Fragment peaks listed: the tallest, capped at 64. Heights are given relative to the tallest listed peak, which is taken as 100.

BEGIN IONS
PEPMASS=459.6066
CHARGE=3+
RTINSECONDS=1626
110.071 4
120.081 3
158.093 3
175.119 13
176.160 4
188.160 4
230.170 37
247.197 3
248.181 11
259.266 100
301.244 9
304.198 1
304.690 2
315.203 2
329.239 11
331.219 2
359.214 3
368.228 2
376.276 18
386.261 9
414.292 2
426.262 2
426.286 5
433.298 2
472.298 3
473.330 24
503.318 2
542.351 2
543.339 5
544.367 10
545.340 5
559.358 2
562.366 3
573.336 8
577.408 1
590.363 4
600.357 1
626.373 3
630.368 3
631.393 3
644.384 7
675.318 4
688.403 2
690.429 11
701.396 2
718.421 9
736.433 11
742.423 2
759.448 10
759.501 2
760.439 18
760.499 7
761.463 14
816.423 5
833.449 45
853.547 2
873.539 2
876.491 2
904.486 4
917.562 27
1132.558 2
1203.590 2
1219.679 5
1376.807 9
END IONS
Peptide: [TMT6plex]-RGFQN[Deamidated]APK[TMT6plex] (0.99)
Modified residues: a TMT 6/10/11-plex tag on the N-terminus, deamidation on N5 and a TMT 6/10/11-plex tag on K8
Chemical formula: C56[13C]8H103N15[15N]2O16
Theoretical neutral mass: 1375.7978 Da
Share of listed intensity explained: 37%
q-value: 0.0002
Protein: Ribonuclease R (rnr, O32231)
Location: 765-772
Neutral mass: 1375.798 Da
Order not fixed by the main ion series: R1-F3
Annotated peaks: 120.081 = immonium F | 230.170 = tag ion | 376.276 = y1 | 426.262 = b2-NH3 | 473.330 = y2 | 544.367 = y3 | 562.366 = a3 | 573.336 = b3-NH3 | 590.363 = b3 | 690.429 = a4 | 701.396 = b4-NH3 | 718.421 = b4 | 816.423 = b5-NH3 | 833.449 = b5 | 876.491 = a6 | 904.486 = b6 | 1376.807 = precursor

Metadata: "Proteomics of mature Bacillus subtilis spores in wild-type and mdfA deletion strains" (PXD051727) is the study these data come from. The sample under study is from Bacillus subtilis PY79. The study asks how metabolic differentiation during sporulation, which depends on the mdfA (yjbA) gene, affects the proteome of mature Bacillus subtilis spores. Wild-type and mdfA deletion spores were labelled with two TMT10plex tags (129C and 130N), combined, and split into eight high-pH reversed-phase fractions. Conditions of this sample: strain: PY79; material: mature spores; extract: high pH reversed-phase peptide fraction; fraction: 5. Proteins were proteolysed with trypsin. MS/MS acquired on Orbitrap Fusion.